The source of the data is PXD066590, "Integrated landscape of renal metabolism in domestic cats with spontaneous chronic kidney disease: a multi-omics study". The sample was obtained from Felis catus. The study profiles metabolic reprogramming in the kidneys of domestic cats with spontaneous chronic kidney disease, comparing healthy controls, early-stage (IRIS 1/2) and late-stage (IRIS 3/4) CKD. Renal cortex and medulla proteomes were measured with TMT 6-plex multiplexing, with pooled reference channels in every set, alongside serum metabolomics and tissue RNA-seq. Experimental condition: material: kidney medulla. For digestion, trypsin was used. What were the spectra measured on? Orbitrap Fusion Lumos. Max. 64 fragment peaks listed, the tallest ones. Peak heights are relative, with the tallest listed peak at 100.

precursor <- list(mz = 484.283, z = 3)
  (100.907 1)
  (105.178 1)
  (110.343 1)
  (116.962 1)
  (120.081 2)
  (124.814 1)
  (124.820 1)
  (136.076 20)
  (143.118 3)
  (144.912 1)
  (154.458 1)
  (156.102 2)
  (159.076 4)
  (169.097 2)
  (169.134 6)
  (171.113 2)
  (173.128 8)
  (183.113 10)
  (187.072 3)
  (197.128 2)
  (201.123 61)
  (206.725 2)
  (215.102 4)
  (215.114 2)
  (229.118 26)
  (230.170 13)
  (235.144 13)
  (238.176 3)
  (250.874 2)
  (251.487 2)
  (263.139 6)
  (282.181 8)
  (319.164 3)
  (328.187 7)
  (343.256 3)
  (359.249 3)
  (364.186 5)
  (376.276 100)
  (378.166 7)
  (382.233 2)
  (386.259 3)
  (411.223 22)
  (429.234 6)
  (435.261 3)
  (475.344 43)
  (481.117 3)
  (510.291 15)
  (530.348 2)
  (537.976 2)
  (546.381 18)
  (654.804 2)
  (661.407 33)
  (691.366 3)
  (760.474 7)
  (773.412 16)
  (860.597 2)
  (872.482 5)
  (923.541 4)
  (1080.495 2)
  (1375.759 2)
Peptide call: DLVTVYVDAVK[+229.1629], probability 0.99
Modified residues: a TMT 6/10/11-plex tag on K11 | Calculated monoisotopic mass: 1449.8282 Da | Intensity explained: 80% | Bonds covered: 9 of 10 | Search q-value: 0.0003 | Organism: Felis catus
Interpreted peaks:
* 376.28 = y1
* 475.34 = y2
* 238.18 = y2²⁺
* 546.38 = y3
* 661.41 = y4
* 760.47 = y5
* 923.54 = y6
* 229.12 = b2
* 328.19 = b3
* 429.23 = b4
* 691.37 = b6
* 359.25 = y1-NH3
* 411.22 = b4-H2O
* 510.29 = b5-H2O
* 201.12 = a2
* 143.12 = int(AV-CO)
* 159.08 = int(DA-CO)
* 171.11 = int(AV)
* 187.07 = int(DA)
* 215.10 = int(VD)
* 235.14 = int(VY-CO)
* 263.14 = int(VY)
* 364.19 = int(TVY)
* 378.17 = int(YVD)
* 136.08 = immonium Y
* 230.17 = cleaved tag